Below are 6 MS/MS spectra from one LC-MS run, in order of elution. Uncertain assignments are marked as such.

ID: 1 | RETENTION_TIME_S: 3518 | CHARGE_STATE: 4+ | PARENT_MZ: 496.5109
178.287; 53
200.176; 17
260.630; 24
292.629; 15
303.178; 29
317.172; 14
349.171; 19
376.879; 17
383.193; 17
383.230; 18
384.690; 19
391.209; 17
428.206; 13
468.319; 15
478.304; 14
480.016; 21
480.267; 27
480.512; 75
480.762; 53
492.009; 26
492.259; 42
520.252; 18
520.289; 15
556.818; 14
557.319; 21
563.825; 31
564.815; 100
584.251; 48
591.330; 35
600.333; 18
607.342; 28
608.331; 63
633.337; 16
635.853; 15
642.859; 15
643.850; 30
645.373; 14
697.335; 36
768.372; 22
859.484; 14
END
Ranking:
1) M(+15.99)GHIELASPTAHIW(+15.99)FLK, very weak
2) M(+15.99)GHIELASPTAH(+15.99)IWFLK, very weak
These differ only in where the modification sits.
Interpreted peaks (best match): y6 at 859.484, y9++ at 564.815, y9+++ at 376.879, y10++ at 608.331, y11++ at 643.850, b5 at 584.251, b5++ at 292.629, b6 at 697.335, b6++ at 349.171, b7 at 768.372, b7++ at 384.690, b8++ at 428.206, y4-H2O at 591.330, b4-CH4SO at 391.209, b5-CH4SO at 520.252, b6-CH4SO at 633.337, precursor-CH4SO++++ at 480.512, precursor-H2O++++ at 492.009, precursor-NH3++++ at 492.259, PTAHI internal at 520.289, precursor-CH4SO++++ isotope at 480.762

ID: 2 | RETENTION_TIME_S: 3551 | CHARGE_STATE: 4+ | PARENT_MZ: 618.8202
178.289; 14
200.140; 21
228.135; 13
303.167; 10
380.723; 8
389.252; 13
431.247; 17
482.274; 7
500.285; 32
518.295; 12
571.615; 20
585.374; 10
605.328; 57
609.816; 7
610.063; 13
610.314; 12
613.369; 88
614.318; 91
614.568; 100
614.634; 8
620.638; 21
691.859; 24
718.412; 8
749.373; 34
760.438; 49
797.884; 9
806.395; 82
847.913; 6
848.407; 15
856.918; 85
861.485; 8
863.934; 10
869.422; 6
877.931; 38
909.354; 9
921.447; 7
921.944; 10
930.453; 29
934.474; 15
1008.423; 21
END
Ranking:
1) RIETLFTNDLD(-18.01)HGPYISETLR, moderate
2) RIETLFTND(-18.01)LDHGPYISETLR, very weak
These differ only in where the modification sits.
Interpreted peaks (best match): y3 at 389.252, y4 at 518.295, y5 at 605.328, y5++ at 303.167, y6 at 718.412, y12++ at 691.859, y13++ at 749.373, y14++ at 806.395, y15++ at 856.918, y15+++ at 571.615, y16++ at 930.453, y16+++ at 620.638, b4 at 500.285, b5 at 613.369, b6 at 760.438, b6++ at 380.723, b7 at 861.485, b7++ at 431.247, b15++ at 877.931, b16++ at 934.474, y14-NH3++ at 797.884, y15-H2O++ at 847.913, y15-NH3++ at 848.407, y16-H2O++ at 921.447, y16-NH3++ at 921.944, b4-H2O at 482.274, b15-NH3++ at 869.422, a5 at 585.374, precursor-H2O++++ at 614.318, precursor-NH3++++ at 614.568

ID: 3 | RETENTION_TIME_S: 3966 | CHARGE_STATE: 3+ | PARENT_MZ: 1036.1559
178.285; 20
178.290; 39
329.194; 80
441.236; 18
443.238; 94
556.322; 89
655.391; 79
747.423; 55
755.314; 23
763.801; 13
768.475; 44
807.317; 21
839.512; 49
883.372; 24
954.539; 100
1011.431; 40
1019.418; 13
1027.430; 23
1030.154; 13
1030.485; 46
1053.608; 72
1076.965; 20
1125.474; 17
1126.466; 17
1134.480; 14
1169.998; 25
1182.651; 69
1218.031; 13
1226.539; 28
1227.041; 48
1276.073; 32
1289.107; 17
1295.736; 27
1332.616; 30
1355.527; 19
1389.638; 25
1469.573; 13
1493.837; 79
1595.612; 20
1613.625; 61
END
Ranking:
1) SHWSEQQQNN(+0.98)DNGSPTLEVDALVLNPGR, weak
2) SHWSEQQQN(+0.98)NDNGSPTLEVDALVLNPGR, very weak
3) SHWSEQQQNNDN(+0.98)GSPTLEVDALVLNPGR, very weak
These differ only in where the modification sits.
Source protein: Transcriptional regulatory protein CpxR (cpxR, P0AE89)
Protein positions: 118-145
Interpreted peaks (best match): y3 at 329.194, y4 at 443.238, y5 at 556.322, y6 at 655.391, y7 at 768.475, y8 at 839.512, y9 at 954.539, y10 at 1053.608, y11 at 1182.651, y12 at 1295.736, y14 at 1493.837, y14++ at 747.423, b6 at 755.314, b7 at 883.372, b8 at 1011.431, b9 at 1125.474, b11 at 1355.527, b12 at 1469.573, b13++ at 763.801, b14 at 1613.625, b14++ at 807.317, b18++ at 1027.430, b19++ at 1076.965, b20++ at 1134.480, b21++ at 1169.998, b22++ at 1226.539, b23++ at 1276.073, b24++ at 1332.616, b25++ at 1389.638, b14-H2O at 1595.612, b22-NH3++ at 1218.031, precursor-H2O+++ at 1030.154, precursor-NH3+++ at 1030.485, PTLE internal at 441.236, b22++ isotope at 1227.041

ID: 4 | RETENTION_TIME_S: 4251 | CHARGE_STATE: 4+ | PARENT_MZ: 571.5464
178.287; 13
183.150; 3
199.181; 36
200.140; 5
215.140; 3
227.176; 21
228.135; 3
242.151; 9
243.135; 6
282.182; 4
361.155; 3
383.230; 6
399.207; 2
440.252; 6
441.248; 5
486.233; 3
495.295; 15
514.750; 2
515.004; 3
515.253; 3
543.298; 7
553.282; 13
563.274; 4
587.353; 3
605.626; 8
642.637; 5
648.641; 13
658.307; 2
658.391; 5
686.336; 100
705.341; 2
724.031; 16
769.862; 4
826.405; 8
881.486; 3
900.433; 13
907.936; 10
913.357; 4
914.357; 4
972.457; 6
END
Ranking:
1) LLLEYLEE(+14.02)KYEEHLYER, very weak
2) LLLEYLEEKYE(+14.02)EHLYER, very weak
3) LLLEYLEEKYEE(+14.02)HLYER, very weak
4) LLLEYLEEKYEEHLYE(+14.02)R, very weak
These differ only in where the modification sits.
Interpreted peaks (best match): y10++ at 705.341, y11++ at 769.862, y12++ at 826.405, y13++ at 907.936, y13+++ at 605.626, y14++ at 972.457, y14+++ at 648.641, y15+++ at 686.336, y15++++ at 515.004, y16+++ at 724.031, b2 at 227.176, a2 at 199.181, LE-CO internal at 215.140, LE internal at 243.135, y15++++ isotope at 515.253

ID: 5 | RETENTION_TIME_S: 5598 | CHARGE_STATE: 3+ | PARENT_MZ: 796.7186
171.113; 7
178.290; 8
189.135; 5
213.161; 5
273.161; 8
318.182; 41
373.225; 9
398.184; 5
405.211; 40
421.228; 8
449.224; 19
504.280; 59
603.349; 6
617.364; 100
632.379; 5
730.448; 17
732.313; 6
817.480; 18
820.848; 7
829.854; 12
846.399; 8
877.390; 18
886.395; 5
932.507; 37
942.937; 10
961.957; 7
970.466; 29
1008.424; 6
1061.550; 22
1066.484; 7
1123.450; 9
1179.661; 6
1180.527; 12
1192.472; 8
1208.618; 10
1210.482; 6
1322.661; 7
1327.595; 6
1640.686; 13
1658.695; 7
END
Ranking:
1) VAFMPWNGYNFEDSILVSE(+14.02)R, weak
2) VAFMPWNGYNFEDSILVSER(+14.02), weak
These differ only in where the modification sits.
Source protein: DNA-directed RNA polymerase subunit beta (rpoB, P0A8V4)
Protein positions: 802-821
Interpreted peaks (best match): y3 at 405.211, y4 at 504.280, y5 at 617.364, y6 at 730.448, y7 at 817.480, y8 at 932.507, y9 at 1061.550, y10 at 1208.618, y11 at 1322.661, y16++ at 970.466, b2 at 171.113, b3 at 318.182, b4 at 449.224, b7 at 846.399, b9 at 1066.484, b10 at 1180.527, b11 at 1327.595, b14 at 1658.695, y16-NH3++ at 961.957, b8-NH3 at 886.395, b14-H2O at 1640.686, a4 at 421.228, LV internal at 213.161, PWN internal at 398.184, PWNGYN internal at 732.313

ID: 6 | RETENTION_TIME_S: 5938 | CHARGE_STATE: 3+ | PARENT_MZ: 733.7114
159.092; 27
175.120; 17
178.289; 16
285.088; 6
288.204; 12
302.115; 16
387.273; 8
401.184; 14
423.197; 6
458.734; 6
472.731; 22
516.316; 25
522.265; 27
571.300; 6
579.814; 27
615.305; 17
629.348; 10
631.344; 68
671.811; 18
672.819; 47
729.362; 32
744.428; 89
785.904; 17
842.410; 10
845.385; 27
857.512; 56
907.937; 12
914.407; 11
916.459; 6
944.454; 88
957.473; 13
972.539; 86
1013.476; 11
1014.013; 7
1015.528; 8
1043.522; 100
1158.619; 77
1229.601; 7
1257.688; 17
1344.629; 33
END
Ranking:
1) M(+15.99)VERE(-18.01)EAVVWDILDEVIR, very weak
2) M(+15.99)VEREE(-18.01)AVVWDILDEVIR, very weak
3) M(+15.99)VE(-18.01)REEAVVWDILDEVIR, very weak
These differ only in where the modification sits.
Source protein: DNA-directed RNA polymerase subunit beta' (rpoC, P0A8T8)
Protein positions: 400-417
Interpreted peaks (best match): y1 at 175.120, y2 at 288.204, y3 at 387.273, y4 at 516.316, y5 at 631.344, y6 at 744.428, y7 at 857.512, y8 at 972.539, y9 at 1158.619, y9++ at 579.814, y10 at 1257.688, y10++ at 629.348, b11++ at 671.811, b14++ at 842.410, y9-NH3++ at 571.300, WD internal at 302.115, VWD internal at 401.184, immonium W at 159.092

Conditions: The sample was sourced from Escherichia coli. Experimental condition: fraction: peptide SEC fraction 8. Enzymatic digestion was performed using trypsin. Note that the data were acquired on Orbitrap Fusion Lumos with HCD fragmentation.